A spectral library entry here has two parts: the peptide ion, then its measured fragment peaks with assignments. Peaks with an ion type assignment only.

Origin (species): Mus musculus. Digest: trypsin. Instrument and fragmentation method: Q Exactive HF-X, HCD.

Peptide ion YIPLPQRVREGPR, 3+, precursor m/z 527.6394
```
mz=136.076 | rel=360 | annotation=imm. Y
mz=175.119 | rel=23 | annotation=y1
mz=183.149 | rel=82 | annotation=internal IP-CO
mz=211.144 | rel=32 | annotation=internal IP
mz=249.159 | rel=525 | annotation=a2
mz=277.153 | rel=58 | annotation=b2
mz=329.192 | rel=41 | annotation=y3
mz=435.589 | rel=758 | annotation=y11 3+
mz=473.285 | rel=49 | annotation=y12 3+
mz=539.300 | rel=120 | annotation=y9-NH3 2+
mz=547.814 | rel=103 | annotation=y9 2+
mz=595.841 | rel=17 | annotation=y10-NH3 2+
mz=604.355 | rel=27 | annotation=y10 2+
mz=643.876 | rel=61 | annotation=y11-H2O 2+
mz=644.367 | rel=288 | annotation=y11-NH3 2+
mz=652.880 | rel=999 | annotation=y11 2+
mz=709.421 | rel=25 | annotation=y12 2+
```
Estimated probability: 99%

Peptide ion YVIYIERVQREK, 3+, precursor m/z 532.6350
```
mz=129.102 | rel=104 | annotation=y1-H2O
mz=130.087 | rel=22 | annotation=y1-NH3
mz=136.076 | rel=575 | annotation=imm. Y
mz=147.113 | rel=55 | annotation=y1
mz=215.139 | rel=31 | annotation=internal IE-CO
mz=235.144 | rel=547 | annotation=a2
mz=243.134 | rel=19 | annotation=internal IE
mz=249.160 | rel=55 | annotation=internal IY-CO
mz=263.139 | rel=168 | annotation=b2
mz=277.153 | rel=26 | annotation=internal IY
mz=358.209 | rel=43 | annotation=b3-H2O
mz=408.246 | rel=48 | annotation=y6 2+
mz=529.310 | rel=80 | annotation=y8 2+
mz=602.330 | rel=47 | annotation=y9-NH3 2+
mz=610.841 | rel=356 | annotation=y9 2+
mz=658.382 | rel=26 | annotation=y10-H2O 2+
mz=658.872 | rel=94 | annotation=y10-NH3 2+
mz=667.383 | rel=999 | annotation=y10 2+
mz=708.406 | rel=18 | annotation=y11-NH3 2+
mz=716.917 | rel=154 | annotation=y11 2+
mz=927.497 | rel=18 | annotation=y7-NH3
```
Estimated probability: 99%

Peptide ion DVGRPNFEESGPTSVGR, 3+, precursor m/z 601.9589
```
mz=127.087 | rel=67 | annotation=internal GP-CO
mz=155.081 | rel=56 | annotation=internal GP
mz=171.112 | rel=106 | annotation=internal PT-CO
mz=175.119 | rel=67 | annotation=y1
mz=187.107 | rel=999 | annotation=a2
mz=199.107 | rel=54 | annotation=internal PT
mz=212.102 | rel=73 | annotation=internal PN
mz=215.101 | rel=173 | annotation=b2
mz=232.139 | rel=115 | annotation=y2
mz=277.117 | rel=55 | annotation=internal FE
mz=308.674 | rel=412 | annotation=y6 2+
mz=328.181 | rel=55 | annotation=y7-H2O 2+
mz=331.207 | rel=135 | annotation=y3
mz=393.693 | rel=53 | annotation=b7 2+
mz=418.241 | rel=340 | annotation=y4
mz=428.225 | rel=194 | annotation=b4
mz=458.218 | rel=79 | annotation=b8 2+
mz=519.286 | rel=347 | annotation=y5
mz=616.339 | rel=895 | annotation=y6
mz=639.318 | rel=192 | annotation=b6
mz=673.357 | rel=663 | annotation=y7
mz=758.391 | rel=129 | annotation=a7
mz=760.392 | rel=695 | annotation=y8
mz=786.384 | rel=404 | annotation=b7
mz=795.383 | rel=527 | annotation=y15 2+
mz=871.420 | rel=105 | annotation=y9-H2O
mz=887.431 | rel=74 | annotation=a8
mz=889.434 | rel=381 | annotation=y9
mz=915.429 | rel=346 | annotation=b8
mz=1016.476 | rel=57 | annotation=a9
mz=1018.476 | rel=77 | annotation=y10
mz=1044.468 | rel=255 | annotation=b9
mz=1103.513 | rel=61 | annotation=a10
mz=1131.495 | rel=95 | annotation=b10
mz=1188.515 | rel=173 | annotation=b11
```
Estimated probability: 99%